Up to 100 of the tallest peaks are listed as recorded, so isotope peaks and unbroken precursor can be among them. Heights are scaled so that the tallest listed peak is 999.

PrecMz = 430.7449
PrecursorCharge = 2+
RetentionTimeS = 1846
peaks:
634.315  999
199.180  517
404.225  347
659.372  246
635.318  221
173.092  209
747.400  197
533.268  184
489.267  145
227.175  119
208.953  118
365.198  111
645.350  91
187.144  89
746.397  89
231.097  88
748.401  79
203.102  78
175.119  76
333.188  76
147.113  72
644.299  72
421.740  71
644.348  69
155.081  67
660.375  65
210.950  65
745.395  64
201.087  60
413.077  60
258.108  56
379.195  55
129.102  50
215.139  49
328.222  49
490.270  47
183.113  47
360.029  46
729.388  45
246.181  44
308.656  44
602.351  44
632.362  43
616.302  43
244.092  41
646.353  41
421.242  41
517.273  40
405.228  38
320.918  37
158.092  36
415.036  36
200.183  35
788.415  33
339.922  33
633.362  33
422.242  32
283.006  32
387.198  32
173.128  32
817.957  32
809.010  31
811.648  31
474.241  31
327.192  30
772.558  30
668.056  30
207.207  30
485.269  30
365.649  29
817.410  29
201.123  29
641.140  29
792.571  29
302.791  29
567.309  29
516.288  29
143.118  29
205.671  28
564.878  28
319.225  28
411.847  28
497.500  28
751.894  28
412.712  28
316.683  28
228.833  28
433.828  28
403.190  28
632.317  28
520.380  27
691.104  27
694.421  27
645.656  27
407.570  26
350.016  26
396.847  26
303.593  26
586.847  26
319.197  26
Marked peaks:
| m/z | ion |
|---|---|
| 175.119 | y1 +R |
| 333.188 | y3 +GT |
| 404.225 | y4 +A |
| 533.268 | y5 +E |
| 634.315 | y6 +T |
| 747.400 | y7 +L |
| 227.175 | b2 +LL |
| 328.222 | b3 +T |
| 158.092 | y1-NH3 |
| 387.198 | y4-NH3 |
| 616.302 | y6-H2O |
| 308.656 | y6-H2O^2 |
| 729.388 | y7-H2O |
| 365.198 | y7-H2O^2 |
| 567.309 | b6-H2O |
| 199.180 | a2 |
| 421.740 | parent-H2O^2 |
| 187.144 | int LT-CO |
| 203.102 | int TE-CO |
| 215.139 | int LT |
| 231.097 | int TE |
| 200.183 | a2 13C |
| 405.228 | y4 13C |
| 422.242 | parent-H2O^2 13C |
| 635.318 | y6 13C |
| 748.401 | y7 13C |
Proposed peptides:
* LLTEAGTR (99%)
Modified residues: none | Theoretical neutral mass: 859.4763 Da | Precursor error: -1.3 ppm | Cleavages seen: 6 of 7 | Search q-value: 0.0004 | Species: Chlamydomonas reinhardtii | Observed mass: 859.475 Da
Further peaks fit a co-eluting peptide: AEGLGGEVK (2+, m/z 430.23): y1 147.113, b2 201.087, y2 246.181, b3 258.108, y5 489.267, y6 602.351, y7 659.372, y8 788.415

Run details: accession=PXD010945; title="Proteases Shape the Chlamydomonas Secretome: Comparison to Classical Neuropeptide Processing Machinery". The sample derives from Chlamydomonas reinhardtii. Recorded for this sample: material: soluble secretome of mating gametes; extract: SDS-PAGE gel slice, tryptic digest. The peptides result from digestion with trypsin. The mass spectrometer used for acquisition was Orbitrap Fusion.